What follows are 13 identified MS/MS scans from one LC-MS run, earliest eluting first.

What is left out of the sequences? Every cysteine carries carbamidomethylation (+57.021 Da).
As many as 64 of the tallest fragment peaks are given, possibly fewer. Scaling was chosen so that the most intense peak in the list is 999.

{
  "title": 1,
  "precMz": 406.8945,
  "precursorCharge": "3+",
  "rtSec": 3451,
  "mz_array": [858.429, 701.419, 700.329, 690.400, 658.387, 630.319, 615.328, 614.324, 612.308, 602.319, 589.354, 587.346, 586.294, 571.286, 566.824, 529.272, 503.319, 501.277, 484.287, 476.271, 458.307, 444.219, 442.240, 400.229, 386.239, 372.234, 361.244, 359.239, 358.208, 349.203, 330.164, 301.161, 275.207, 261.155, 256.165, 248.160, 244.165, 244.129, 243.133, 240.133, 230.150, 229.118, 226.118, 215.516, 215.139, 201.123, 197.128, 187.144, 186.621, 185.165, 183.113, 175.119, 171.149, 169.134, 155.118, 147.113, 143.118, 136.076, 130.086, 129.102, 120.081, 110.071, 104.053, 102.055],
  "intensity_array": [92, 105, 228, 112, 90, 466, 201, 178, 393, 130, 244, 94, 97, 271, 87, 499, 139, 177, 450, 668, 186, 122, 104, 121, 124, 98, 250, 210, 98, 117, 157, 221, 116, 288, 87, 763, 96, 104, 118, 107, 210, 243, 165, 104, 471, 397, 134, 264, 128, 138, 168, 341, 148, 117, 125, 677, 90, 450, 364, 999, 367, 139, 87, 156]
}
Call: SGRVETLDITK
Certainty: 0.99
Modifications: none | Molecular formula: C51H91N15O19 | Calculated monoisotopic mass: 1217.6616 Da | Bond coverage: 8 of 10 | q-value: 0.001 | Observed mass: 1217.662 Da
Fragment ions: 129.102: y1-H2O, 248.160: y2, 147.113: y1, 476.271: y4, 529.272: b5, 630.319: b6, 612.308: b6-H2O, 130.086: y1-NH3, 361.244: y3, 589.354: y5, 301.161: b3, 230.150: y2-H2O, 501.277: a5, 330.164: int(VET), 102.055: Imm-E, 400.229: b4, 690.400: y6, 442.240: int(GRVE), 372.234: a4, 858.429: b8

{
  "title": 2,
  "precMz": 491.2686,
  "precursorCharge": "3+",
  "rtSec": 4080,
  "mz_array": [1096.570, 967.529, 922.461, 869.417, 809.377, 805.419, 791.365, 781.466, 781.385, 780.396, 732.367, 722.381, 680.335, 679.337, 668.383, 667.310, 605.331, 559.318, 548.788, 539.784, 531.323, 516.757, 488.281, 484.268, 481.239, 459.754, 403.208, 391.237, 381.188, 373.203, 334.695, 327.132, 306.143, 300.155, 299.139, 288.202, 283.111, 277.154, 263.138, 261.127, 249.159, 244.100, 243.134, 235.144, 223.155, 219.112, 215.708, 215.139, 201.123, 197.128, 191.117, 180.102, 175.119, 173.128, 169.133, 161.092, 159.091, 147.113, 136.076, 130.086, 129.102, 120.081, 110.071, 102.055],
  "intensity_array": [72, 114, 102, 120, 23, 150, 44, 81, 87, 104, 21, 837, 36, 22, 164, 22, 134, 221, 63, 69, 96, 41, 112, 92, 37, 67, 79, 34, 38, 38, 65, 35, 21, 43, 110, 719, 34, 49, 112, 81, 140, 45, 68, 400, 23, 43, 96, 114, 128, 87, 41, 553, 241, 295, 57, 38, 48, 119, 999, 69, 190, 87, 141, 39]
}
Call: VYLEGEIHKDIR
Certainty: 0.99
Modifications: none | Molecular formula: C66H106N18O20 | Calculated monoisotopic mass: 1470.7831 Da | Bond coverage: 8 of 11 | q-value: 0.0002 | Observed mass: 1470.784 Da
Fragment ions: 136.076: Imm-Y, 288.202: y2, 235.144: a2, 175.119: y1, 668.383: y5, 110.071: Imm-H, 249.159: int(YL-CO), 605.331: y10++, 967.529: y8, 215.139: int(LE-CO), 263.138: b2, 531.323: y4, 484.268: y8++, 781.466: y6, 1096.570: y9, 539.784: y9-H2O++, 243.134: int(LE), 334.695: y5++, 548.788: y9++, 277.154: int(YL), 300.155: int(LEG), 102.055: Imm-E, 381.188: int(HKD), 391.237: y6++
Probably co-isolated: IM[Oxidation]YAALER, charge 2, m/z 491.75; its peaks: 261.127: b2, 488.281: y4, 559.318: y5, 722.381: y6, 869.417: y7

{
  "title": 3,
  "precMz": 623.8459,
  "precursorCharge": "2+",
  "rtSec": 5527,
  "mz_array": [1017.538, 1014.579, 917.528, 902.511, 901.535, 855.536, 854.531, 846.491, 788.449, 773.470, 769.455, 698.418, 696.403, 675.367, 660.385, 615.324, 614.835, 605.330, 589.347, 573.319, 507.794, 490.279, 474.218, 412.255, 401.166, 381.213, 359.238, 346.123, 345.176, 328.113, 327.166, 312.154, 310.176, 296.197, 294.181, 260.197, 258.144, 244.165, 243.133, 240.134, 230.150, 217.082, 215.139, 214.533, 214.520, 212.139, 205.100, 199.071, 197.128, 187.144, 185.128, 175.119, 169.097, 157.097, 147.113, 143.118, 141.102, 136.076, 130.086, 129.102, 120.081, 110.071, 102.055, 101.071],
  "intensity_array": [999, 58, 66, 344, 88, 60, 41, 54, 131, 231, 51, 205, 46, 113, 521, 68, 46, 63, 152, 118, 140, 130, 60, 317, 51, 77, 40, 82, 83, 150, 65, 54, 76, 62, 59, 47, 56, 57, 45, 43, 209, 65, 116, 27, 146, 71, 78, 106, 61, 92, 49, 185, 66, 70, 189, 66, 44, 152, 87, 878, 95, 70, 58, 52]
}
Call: TKDEIAVMALR
Certainty: 0.99
Modifications: none | Molecular formula: C53H95N15O17S | Calculated monoisotopic mass: 1245.6751 Da | Bond coverage: 9 of 10 | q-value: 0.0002 | Observed mass: 1245.677 Da
Fragment ions: 1017.538: y9, 660.385: y6, 902.511: y8, 773.470: y7, 230.150: b2, 175.119: y1, 589.347: y5, 490.279: y4, 573.319: y10++, 215.139: int(EI-CO), 345.176: b3, 212.139: b2-H2O, 615.324: parent-NH3++, 327.166: b3-H2O, 474.218: b4, 102.055: Imm-E, 185.128: int(IA), 614.835: parent-H2O++, 243.133: int(EI), 359.238: y3

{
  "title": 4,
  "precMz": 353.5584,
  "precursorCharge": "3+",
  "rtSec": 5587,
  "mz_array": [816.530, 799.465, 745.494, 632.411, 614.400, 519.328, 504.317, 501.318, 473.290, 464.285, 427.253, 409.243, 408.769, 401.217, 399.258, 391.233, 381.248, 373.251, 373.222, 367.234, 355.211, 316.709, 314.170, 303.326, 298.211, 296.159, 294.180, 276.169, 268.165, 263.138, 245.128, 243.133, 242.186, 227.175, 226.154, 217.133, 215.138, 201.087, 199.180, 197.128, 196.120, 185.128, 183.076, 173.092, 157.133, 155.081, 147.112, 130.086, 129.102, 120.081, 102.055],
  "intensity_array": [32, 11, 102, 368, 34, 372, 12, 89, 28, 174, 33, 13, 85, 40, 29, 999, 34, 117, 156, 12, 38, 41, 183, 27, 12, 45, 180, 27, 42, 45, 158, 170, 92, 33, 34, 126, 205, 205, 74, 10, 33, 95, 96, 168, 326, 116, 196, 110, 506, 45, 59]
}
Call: IEAIIKPFK
Certainty: 0.99
Modifications: none | Molecular formula: C52H87N11O12 | Calculated monoisotopic mass: 1057.6536 Da | Bond coverage: 8 of 8 | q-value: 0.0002 | Observed mass: 1057.653 Da
Fragment ions: 391.233: y3, 129.102: y1-H2O, 519.328: y4, 632.411: y5, 157.133: int(AI-CO), 201.087: int(EA), 215.138: a2, 147.112: y1, 314.170: b3, 294.180: y2, 464.285: y8-H2O++, 243.133: b2, 173.092: int(EA-CO), 245.128: int(PF), 373.222: y3-H2O, 217.133: int(PF-CO), 373.251: y6++, 130.086: y1-NH3, 745.494: y6, 183.076: int(EA-H2O), 185.128: int(AI), 242.186: int(IK), 501.318: y4-H2O, 408.769: y7++, 199.180: int(II-CO), 102.055: Imm-E, 120.081: Imm-F, 296.159: b3-H2O, 316.709: y5++, 226.154: int(KP), 227.175: int(II), 427.253: b4, 196.120: y3++, 816.530: y7, 399.258: a4, 473.290: y8++, 276.169: y2-H2O, 409.243: b4-H2O, 298.211: int(AII)

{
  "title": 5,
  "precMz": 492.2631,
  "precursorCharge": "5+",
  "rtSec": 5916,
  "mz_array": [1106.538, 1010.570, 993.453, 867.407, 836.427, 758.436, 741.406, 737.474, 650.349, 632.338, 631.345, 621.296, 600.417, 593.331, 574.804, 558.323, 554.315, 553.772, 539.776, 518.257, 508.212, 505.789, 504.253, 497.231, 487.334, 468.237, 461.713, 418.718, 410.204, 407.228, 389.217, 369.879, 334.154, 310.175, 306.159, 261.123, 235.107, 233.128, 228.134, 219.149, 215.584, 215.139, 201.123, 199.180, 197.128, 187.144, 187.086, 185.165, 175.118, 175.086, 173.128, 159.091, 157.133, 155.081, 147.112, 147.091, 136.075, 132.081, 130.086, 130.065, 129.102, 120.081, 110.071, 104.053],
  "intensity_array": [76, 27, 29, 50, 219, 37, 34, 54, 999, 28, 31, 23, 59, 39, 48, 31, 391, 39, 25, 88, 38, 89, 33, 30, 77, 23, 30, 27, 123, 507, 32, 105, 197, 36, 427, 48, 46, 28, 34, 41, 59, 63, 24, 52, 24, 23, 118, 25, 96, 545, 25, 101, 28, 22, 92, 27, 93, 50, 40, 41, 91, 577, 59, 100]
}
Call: ISQVAHACPAALMPGSEHLALKR
Certainty: 0.90
Modifications: only the fixed ones | Molecular formula: C106H177N33O30S2 | Calculated monoisotopic mass: 2456.2781 Da | Bond coverage: 10 of 22 | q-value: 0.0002 | Observed mass: 2456.279 Da
Fragment ions: 554.315: y10++, 369.879: y10+++, 104.053: Imm-M, 175.118: y1, 505.789: y9++, 518.257: b10++, 487.334: y4, 1106.538: b11, 110.071: Imm-H, 600.417: y5, 737.474: y6, 867.407: b8, 553.772: b11++, 508.212: int(PGSEH), 1010.570: y9, 173.128: a2, 201.123: b2, 621.296: int(PGSEHL)

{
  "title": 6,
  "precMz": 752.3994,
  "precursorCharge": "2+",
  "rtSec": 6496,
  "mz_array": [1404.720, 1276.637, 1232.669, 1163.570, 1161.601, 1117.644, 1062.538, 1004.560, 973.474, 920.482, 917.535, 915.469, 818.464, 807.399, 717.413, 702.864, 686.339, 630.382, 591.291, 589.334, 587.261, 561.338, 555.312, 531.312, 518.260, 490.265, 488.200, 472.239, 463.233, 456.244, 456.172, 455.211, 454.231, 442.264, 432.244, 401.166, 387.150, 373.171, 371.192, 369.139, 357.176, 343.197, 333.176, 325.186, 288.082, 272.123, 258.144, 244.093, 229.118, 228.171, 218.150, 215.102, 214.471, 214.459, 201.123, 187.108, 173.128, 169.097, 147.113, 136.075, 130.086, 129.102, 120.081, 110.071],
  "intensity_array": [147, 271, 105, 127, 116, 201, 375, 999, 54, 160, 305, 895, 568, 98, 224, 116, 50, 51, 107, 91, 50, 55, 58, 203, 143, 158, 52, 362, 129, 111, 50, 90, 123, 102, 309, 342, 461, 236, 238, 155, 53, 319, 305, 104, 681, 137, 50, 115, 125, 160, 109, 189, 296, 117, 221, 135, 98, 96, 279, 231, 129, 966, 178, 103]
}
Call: VKDVFPNIQNMAK
Certainty: 0.90
Modifications: none | Molecular formula: C67H110N18O19S | Calculated monoisotopic mass: 1502.7915 Da | Bond coverage: 9 of 12 | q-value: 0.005 | Observed mass: 1502.784 Da
Fragment ions: 129.102: y1-H2O, 915.469: y8, 1062.538: y9, 343.197: b3, 147.113: y1, 1276.637: y11, 201.123: y2-NH3, 120.081: Imm-F, 228.171: b2, 490.265: int(KDVF), 1404.720: y12, 130.086: y1-NH3, 463.233: y4, 1161.601: y10, 702.864: y12++, 218.150: y2, 591.291: y5, 325.186: b3-H2O, 442.264: b4, 589.334: b5, 561.338: a5

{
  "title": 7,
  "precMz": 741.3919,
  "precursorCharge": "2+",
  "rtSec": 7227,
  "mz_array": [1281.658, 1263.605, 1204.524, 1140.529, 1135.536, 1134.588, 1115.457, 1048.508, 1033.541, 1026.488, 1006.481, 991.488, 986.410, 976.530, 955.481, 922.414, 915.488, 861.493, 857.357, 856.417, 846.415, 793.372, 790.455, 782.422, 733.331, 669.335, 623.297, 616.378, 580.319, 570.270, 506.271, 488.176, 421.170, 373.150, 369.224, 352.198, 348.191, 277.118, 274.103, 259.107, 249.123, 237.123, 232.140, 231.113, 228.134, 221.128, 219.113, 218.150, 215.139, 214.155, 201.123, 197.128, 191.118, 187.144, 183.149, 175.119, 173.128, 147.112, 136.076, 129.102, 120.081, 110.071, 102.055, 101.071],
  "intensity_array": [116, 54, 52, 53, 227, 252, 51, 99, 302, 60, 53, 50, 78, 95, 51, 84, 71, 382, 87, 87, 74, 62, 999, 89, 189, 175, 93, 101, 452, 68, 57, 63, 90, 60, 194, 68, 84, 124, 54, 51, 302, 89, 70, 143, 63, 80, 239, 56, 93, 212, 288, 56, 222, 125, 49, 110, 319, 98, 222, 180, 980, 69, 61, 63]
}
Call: SIFTGDAPIPNPPR
Certainty: 0.99
Modifications: none | Molecular formula: C67H104N18O20 | Calculated monoisotopic mass: 1480.7674 Da | Bond coverage: 8 of 13 | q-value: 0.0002 | Observed mass: 1480.769 Da
Fragment ions: 790.455: y7, 120.081: Imm-F, 580.319: y5, 861.493: y8, 173.128: a2, 1033.541: y10, 249.123: int(FT), 201.123: b2, 1134.588: y11, 369.224: y3, 231.113: int(FT-H2O), 1281.658: y12, 175.119: y1, 421.170: int(FTGD), 348.191: b3, 221.128: int(FT-CO), 352.198: y3-NH3, 274.103: int(TGD)

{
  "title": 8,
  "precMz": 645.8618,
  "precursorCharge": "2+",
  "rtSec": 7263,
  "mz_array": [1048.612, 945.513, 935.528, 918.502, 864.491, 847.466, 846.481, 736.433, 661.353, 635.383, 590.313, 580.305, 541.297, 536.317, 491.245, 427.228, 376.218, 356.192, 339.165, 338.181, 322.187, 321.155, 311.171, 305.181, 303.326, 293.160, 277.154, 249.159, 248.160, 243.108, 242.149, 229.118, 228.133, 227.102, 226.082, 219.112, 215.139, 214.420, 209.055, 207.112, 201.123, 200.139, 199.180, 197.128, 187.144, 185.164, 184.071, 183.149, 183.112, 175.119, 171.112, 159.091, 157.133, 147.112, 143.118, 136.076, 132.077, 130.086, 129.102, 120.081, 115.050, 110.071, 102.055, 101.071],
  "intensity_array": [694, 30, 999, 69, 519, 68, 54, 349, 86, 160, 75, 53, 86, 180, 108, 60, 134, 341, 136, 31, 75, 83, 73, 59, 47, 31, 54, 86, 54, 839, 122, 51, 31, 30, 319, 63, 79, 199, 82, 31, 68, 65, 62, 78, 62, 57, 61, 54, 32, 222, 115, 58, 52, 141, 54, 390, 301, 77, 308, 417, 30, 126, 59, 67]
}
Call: NQLAQTVTIFR
Certainty: 0.99
Modifications: none | Molecular formula: C57H95N17O17 | Calculated monoisotopic mass: 1289.7092 Da | Bond coverage: 8 of 10 | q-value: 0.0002 | Observed mass: 1289.709 Da
Fragment ions: 935.528: y8, 243.108: b2, 1048.612: y9, 864.491: y7, 120.081: Imm-F, 736.433: y6, 356.192: b3, 226.082: b2-NH3, 175.119: y1, 536.317: y4, 635.383: y5, 339.165: b3-NH3, 242.149: int(QL), 215.139: int(TI), 197.128: int(TI-H2O), 322.187: y2, 918.502: y8-NH3, 201.123: int(TV), 847.466: y7-NH3, 101.071: Imm-Q, 187.144: int(TI-CO), 427.228: b4, 846.481: y7-H2O, 183.112: int(TV-H2O), 338.181: b3-H2O

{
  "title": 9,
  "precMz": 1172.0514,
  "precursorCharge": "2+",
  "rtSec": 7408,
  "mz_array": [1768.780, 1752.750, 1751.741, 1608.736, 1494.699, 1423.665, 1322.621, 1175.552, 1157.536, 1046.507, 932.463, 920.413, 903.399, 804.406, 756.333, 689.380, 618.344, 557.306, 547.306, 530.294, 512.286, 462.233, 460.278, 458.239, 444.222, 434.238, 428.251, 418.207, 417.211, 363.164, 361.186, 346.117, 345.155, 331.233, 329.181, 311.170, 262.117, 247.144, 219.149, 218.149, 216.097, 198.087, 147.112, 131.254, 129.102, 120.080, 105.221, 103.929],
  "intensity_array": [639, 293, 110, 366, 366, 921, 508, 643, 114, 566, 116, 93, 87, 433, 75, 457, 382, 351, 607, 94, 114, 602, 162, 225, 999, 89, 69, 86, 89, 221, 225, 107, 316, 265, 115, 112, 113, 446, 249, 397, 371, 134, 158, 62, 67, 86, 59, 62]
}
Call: VFNTICNATFENQDAASELAK
Certainty: 0.99
Modifications: only the fixed ones | Molecular formula: C100H155N27O36S | Calculated monoisotopic mass: 2342.0849 Da | Bond coverage: 19 of 20 | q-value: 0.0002 | Observed mass: 2342.088 Da
Fragment ions: 444.222: b4-H2O, 1423.665: y13, 1175.552: y11, 1768.780: y16, 547.306: y5, 462.233: b4, 1046.507: y10, 1322.621: y12, 689.380: y7, 247.144: b2, 804.406: y8, 218.149: y2, 618.344: y6, 216.097: int(NT), 1494.699: y14, 1608.736: y15, 557.306: b5-H2O, 345.155: int(FNT-H2O), 331.233: y3, 219.149: a2, 361.186: b3, 363.164: int(FNT), 460.278: y4, 147.112: y1, 198.087: int(NT-H2O), 932.463: y9, 329.181: int(NTI), 1157.536: y11-H2O, 262.117: int(FN), 311.170: int(NTI-H2O), 1751.741: y16-NH3, 346.117: int(CNA), 434.238: a4, 903.399: b8-NH3, 120.080: Imm-F, 129.102: y1-H2O

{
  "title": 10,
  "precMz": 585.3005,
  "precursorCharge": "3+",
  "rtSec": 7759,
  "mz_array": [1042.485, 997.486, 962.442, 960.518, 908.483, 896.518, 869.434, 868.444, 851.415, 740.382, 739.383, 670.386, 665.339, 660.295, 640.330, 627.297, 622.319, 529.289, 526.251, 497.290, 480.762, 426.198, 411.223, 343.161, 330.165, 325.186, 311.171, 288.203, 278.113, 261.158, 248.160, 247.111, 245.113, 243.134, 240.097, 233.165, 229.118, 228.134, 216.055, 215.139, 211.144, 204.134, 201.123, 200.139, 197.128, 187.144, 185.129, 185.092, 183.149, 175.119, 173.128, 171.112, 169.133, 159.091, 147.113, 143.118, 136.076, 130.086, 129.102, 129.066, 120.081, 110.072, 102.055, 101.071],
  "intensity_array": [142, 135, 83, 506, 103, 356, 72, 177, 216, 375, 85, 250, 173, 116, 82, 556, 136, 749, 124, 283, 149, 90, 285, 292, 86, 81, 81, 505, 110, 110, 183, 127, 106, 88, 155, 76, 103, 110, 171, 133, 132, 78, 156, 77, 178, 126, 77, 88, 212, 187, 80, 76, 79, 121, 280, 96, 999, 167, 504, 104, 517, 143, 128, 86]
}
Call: LNDLTTVEQITDYTK
Certainty: 0.99
Modifications: none | Molecular formula: C76H124N18O29 | Calculated monoisotopic mass: 1752.8782 Da | Bond coverage: 10 of 14 | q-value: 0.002 | Observed mass: 1752.880 Da
Fragment ions: 136.076: Imm-Y, 627.297: y5, 129.102: y1-H2O, 740.382: y6, 343.161: b3, 411.223: y3, 147.113: y1, 851.415: y7-NH3, 248.160: y2, 868.444: y7, 130.086: y1-NH3, 997.486: y8, 102.055: Imm-E, 526.251: y4, 228.134: b2, 330.165: int(DLT), 101.071: Imm-Q, 640.330: b6-H2O, 200.139: a2

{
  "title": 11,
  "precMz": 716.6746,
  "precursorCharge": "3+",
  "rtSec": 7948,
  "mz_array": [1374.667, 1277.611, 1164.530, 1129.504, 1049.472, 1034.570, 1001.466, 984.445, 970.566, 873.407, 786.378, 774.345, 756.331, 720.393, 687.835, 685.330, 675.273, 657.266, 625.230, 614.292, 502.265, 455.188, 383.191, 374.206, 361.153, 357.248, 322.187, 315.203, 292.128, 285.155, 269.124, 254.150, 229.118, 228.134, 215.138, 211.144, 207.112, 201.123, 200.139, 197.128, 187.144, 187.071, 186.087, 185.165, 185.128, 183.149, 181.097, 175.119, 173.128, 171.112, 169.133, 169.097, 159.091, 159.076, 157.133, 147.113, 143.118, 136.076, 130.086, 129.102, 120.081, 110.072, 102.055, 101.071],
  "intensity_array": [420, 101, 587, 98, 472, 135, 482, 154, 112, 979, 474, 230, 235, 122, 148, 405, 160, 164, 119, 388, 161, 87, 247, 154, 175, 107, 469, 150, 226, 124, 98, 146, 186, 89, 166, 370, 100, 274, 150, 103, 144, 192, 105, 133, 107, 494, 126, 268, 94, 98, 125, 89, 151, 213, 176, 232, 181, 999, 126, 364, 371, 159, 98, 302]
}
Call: DAQGTMAVPIYQSTAYEFR
Certainty: 0.99
Modifications: none | Molecular formula: C95H142N24O31S | Calculated monoisotopic mass: 2146.9994 Da | Bond coverage: 12 of 18 | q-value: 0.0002 | Observed mass: 2147.002 Da
Fragment ions: 136.076: Imm-Y, 873.407: y7, 1164.530: y9, 183.149: int(PI-CO), 1001.466: y8, 786.378: y6, 322.187: y2, 1374.667: y11, 685.330: y5, 614.292: y4, 120.081: Imm-F, 211.144: int(PI), 101.071: Imm-Q, 175.119: y1, 756.331: b8-H2O, 774.345: b8, 292.128: int(YQ), 159.076: a2, 187.071: b2, 143.118: int(AV-CO), 361.153: int(GTMA), 657.266: b7-H2O, 502.265: int(PIYQ), 675.273: b7, 374.206: int(PIY), 984.445: y8-NH3, 687.835: y11++, 169.133: int(VP-CO), 186.087: int(QG), 197.128: int(VP), 1277.611: y10, 102.055: Imm-E, 171.112: int(AV), 455.188: b5-H2O

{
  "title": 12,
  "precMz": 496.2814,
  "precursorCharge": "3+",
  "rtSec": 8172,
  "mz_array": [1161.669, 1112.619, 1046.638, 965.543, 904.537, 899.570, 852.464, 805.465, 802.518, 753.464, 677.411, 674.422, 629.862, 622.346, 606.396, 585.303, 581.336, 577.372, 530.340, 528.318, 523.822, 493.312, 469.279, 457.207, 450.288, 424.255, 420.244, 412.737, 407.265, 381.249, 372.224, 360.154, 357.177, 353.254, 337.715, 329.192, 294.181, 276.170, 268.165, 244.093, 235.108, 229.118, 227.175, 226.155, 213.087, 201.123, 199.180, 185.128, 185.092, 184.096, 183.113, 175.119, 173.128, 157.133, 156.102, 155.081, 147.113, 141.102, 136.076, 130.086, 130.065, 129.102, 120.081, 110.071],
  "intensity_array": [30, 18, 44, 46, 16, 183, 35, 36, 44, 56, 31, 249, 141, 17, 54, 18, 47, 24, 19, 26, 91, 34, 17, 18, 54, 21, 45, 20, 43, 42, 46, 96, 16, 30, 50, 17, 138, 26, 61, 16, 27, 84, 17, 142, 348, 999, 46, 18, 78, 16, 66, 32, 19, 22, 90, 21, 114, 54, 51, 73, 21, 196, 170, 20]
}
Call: DIPDFPKPGIIFK
Certainty: 0.99
Modifications: none | Molecular formula: C73H111N15O18 | Calculated monoisotopic mass: 1485.8232 Da | Bond coverage: 10 of 12 | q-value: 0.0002 | Observed mass: 1485.822 Da
Fragment ions: 201.123: a2, 213.087: int(PD), 674.422: y6, 129.102: y1-H2O, 899.570: y8, 120.081: Imm-F, 226.155: int(PK), 629.862: y11++, 294.181: y2, 147.113: y1, 360.154: int(PDF), 523.822: y9++, 229.118: b2, 185.092: int(PD-CO), 130.086: y1-NH3, 268.165: int(PGI), 606.396: int(PKPGII), 450.288: y8++, 337.715: y6++, 581.336: y10++, 199.180: int(II-CO), 420.244: y11+++, 1046.638: y9, 802.518: y7, 407.265: y3, 381.249: int(PGII), 493.312: int(PKPGI), 1161.669: y10, 276.170: y2-H2O, 528.318: int(PGIIF), 577.372: y5, 155.081: int(PG), 457.207: int(PDFP), 585.303: int(PDFPK), 227.175: int(II)

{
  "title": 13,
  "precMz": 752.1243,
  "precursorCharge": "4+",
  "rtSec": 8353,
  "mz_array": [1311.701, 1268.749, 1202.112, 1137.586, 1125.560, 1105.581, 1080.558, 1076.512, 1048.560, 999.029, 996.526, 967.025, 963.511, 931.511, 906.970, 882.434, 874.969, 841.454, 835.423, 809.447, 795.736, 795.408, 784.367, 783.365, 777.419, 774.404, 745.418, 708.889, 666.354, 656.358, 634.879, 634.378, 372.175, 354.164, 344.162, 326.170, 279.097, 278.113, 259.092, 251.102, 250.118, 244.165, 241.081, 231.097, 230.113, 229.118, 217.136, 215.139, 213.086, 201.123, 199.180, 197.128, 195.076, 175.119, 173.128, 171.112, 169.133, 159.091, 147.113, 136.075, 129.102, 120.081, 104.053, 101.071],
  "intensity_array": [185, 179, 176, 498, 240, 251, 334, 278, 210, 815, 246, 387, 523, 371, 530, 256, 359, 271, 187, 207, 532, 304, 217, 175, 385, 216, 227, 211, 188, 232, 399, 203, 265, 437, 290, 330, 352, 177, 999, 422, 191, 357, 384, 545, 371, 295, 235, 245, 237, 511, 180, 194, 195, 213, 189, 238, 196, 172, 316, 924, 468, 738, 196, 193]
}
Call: EEIMTQNYALMQHFVLVTQGM[Oxidation]RPPR
Certainty: 0.90
Modifications: oxidation on M21 | Molecular formula: C131H209N37O38S3 | Calculated monoisotopic mass: 3004.4721 Da | Bond coverage: 11 of 24 | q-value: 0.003 | Observed mass: 3004.468 Da
Fragment ions: 259.092: b2, 136.075: Imm-Y, 999.029: y17++, 120.081: Imm-F, 231.097: a2, 906.970: y15++, 963.511: y16++, 201.123: int(VT), 1137.586: y19++, 354.164: b3-H2O, 967.025: y17-CH4SO++, 777.419: y13++, 241.081: b2-H2O, 931.511: y16-CH4SO++, 230.113: int(TQ), 874.969: y15-CH4SO++, 1080.558: y18++, 841.454: y14++, 372.175: b3, 1105.581: y19-CH4SO++, 745.418: y13-CH4SO++, 175.119: y1, 708.889: y12++, 1048.560: y18-CH4SO++, 809.447: y14-CH4SO++, 104.053: Imm-M, 101.071: Imm-Q, 250.118: int(NY-CO), 173.128: int(VT-CO), 666.354: y17+++, 278.113: int(NY)

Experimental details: Sample details: organism: microbial mat metagenome (Epsilon- and Gammaproteobacteria); material: filamentous microbial biofilm; setting: shallow-water marine gas vent, about 3 m depth; extract: total protein, Laemmli buffer and urea, in-gel trypsin digest; method: label-free nanoLC-MS/MS, C18, Q Exactive HF, data-dependent acquisition. Proteins were cut into peptides with trypsin.